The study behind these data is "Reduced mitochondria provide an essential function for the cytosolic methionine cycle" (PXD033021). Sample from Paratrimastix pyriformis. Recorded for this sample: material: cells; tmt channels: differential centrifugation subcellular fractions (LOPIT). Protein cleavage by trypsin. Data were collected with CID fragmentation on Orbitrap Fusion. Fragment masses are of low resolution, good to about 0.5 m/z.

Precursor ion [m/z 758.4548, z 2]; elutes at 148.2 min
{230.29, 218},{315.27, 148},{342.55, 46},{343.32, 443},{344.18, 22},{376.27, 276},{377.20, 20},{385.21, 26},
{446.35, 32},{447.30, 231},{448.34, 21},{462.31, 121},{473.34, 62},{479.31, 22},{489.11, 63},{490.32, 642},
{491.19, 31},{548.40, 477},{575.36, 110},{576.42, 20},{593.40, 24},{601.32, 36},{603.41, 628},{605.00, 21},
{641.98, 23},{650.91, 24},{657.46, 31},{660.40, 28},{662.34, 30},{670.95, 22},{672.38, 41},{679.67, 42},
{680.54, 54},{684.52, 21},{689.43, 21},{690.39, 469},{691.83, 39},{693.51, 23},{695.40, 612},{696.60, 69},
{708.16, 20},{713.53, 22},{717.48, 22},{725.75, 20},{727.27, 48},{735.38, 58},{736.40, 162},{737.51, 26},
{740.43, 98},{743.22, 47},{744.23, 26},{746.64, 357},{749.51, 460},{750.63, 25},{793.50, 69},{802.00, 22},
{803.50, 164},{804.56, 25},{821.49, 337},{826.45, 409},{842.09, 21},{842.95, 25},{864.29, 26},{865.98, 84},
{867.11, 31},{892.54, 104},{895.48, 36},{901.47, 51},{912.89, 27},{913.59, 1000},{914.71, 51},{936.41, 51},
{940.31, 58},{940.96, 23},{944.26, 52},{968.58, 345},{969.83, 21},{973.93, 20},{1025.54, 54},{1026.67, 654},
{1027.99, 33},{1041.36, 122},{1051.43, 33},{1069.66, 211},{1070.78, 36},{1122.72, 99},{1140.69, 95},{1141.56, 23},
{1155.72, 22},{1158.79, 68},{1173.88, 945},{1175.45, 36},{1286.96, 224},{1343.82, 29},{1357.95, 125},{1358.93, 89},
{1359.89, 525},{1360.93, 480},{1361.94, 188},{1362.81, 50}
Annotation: y1 +K[TMT6plex] (376.27), y2 +A (447.30), y3 +T (548.40), y4 +F (695.40), y5 +M (826.45), y6 +S (913.59), y7 +L (1026.67), b1 +[TMT6plex]-L (343.32), b2 +F (490.32), b3 +L (603.41), b4 +S (690.39), b5 +M (821.49), b6 +F (968.58), b7 +T (1069.66), b8 +A (1140.69), y6-H2O (895.48), y8-H2O (1155.72), b4-H2O (672.38), b5-H2O (803.50), b8-H2O (1122.72), a1 (315.27), a2 (462.31), a3 (575.36), a5 (793.50), parent-H2O++ (749.51), y1 isotope (377.20), y2 isotope (448.34), b2 isotope (491.19), b5-H2O isotope (804.56), y6 isotope (914.71), b7 isotope (1070.78), b8 isotope (1141.56)
ID: [TMT6plex]-LFLSMFTAK[TMT6plex] - 99%
PTMs: a TMT 6/10/11-plex tag on the N-terminus and a TMT 6/10/11-plex tag on K9
Theoretical neutral mass: 1514.8937 Da
Cleavages seen: 8 of 8
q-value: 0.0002
Protein: Pre-mRNA-processing factor 39 (PAPYR_997, A0ABQ8UTA6)
Location: 295-303
Organism: Paratrimastix pyriformis
Neutral mass: 1514.895 Da
Stretches of unproven order: none